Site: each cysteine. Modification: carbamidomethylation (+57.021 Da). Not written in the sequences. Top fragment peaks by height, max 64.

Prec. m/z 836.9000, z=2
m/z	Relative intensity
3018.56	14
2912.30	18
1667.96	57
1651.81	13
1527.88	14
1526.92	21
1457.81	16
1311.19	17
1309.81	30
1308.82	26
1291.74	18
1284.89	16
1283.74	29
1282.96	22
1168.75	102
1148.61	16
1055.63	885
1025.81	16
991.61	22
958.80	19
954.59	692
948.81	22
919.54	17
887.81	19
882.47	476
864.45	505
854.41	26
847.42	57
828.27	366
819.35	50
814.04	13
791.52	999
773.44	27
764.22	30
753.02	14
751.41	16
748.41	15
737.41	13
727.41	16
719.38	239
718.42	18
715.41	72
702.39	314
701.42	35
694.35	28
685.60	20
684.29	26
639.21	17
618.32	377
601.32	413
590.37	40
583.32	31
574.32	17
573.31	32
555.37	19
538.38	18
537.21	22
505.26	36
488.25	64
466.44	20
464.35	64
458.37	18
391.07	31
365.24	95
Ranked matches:
* GADFNITYPTEVFAK [very strong, 99%]
Modifications: none
Elemental formula: C78H113N17O24
Monoisotopic mass: 1671.8144 Da
Error: -17.3 ppm
Share of listed intensity explained: 87%
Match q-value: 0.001
Organism: Desulfonema magnum
Fragment matches:
m/z 365.24: y3
m/z 391.07: b4
m/z 464.35: y4
m/z 488.25: b5-NH3
m/z 505.26: b5
m/z 590.37: a6
m/z 601.32: b6-NH3
m/z 618.32: b6
m/z 694.35: y6
m/z 701.42: b7-H2O
m/z 702.39: b7-NH3
m/z 715.41: y12++
m/z 719.38: b7
m/z 773.44: y7-H2O
m/z 791.52: y7
m/z 828.27: precursor-H2O++
m/z 854.41: a8
m/z 864.45: b8-H2O
m/z 882.47: b8
m/z 954.59: y8
m/z 1055.63: y9
m/z 1168.75: y10
m/z 1291.74: b12-NH3
m/z 1308.82: b12

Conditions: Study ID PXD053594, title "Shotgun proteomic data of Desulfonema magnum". The sample was sourced from Desulfonema magnum str. Montpellier. Sample details: material: cells; medium: propionate; extract: whole-cell lysate, in-solution tryptic digest (shotgun). Digested with trypsin. MS/MS acquired on Bruker Daltonics amaZon series. Fragment masses are of low resolution, good to about 0.5 m/z.